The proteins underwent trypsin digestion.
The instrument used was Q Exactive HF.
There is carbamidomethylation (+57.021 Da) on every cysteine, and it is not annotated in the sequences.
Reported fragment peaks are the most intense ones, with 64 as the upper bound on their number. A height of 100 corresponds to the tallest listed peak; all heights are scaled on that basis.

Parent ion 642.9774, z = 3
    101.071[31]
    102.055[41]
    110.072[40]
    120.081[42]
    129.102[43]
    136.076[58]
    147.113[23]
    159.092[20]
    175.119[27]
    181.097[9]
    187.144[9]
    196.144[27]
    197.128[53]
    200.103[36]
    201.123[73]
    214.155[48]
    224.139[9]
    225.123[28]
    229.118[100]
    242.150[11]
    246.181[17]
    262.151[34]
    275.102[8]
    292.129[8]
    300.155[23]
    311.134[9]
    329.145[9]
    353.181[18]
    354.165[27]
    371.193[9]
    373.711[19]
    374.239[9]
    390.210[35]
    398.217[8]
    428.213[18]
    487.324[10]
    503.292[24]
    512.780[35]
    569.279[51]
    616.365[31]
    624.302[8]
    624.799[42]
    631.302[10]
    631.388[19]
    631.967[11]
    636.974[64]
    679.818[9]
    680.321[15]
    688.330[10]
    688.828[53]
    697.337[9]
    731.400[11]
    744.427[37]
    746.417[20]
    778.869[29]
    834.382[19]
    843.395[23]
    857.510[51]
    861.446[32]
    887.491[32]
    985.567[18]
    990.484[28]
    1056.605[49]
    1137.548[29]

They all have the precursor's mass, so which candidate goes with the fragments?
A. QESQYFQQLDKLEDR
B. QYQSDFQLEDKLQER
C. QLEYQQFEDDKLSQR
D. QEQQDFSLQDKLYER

Pick C, QLEYQQFEDDKLSQR.

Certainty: 0.99
Assignments:
175.119  y(1)
390.210  y(3)
503.292  y(4)
631.388  y(5)
746.417  y(6)
373.711  y(6)++
861.446  y(7)
990.484  y(8)
1137.548  y(9)
569.279  y(9)++
697.337  y(11)++
778.869  y(12)++
843.395  y(13)++
242.150  b(2)
371.193  b(3)
624.302  y(10)-H2O++
624.799  y(10)-NH3++
688.330  y(11)-H2O++
688.828  y(11)-NH3++
834.382  y(13)-H2O++
224.139  b(2)-H2O
225.123  b(2)-NH3
353.181  b(3)-H2O
354.165  b(3)-NH3
101.071  a(1)
214.155  a(2)
636.974  prec-H2O+++
201.123  int. LS
292.129  int. YQ
102.055  immonium E
120.081  immonium F
136.076  immonium Y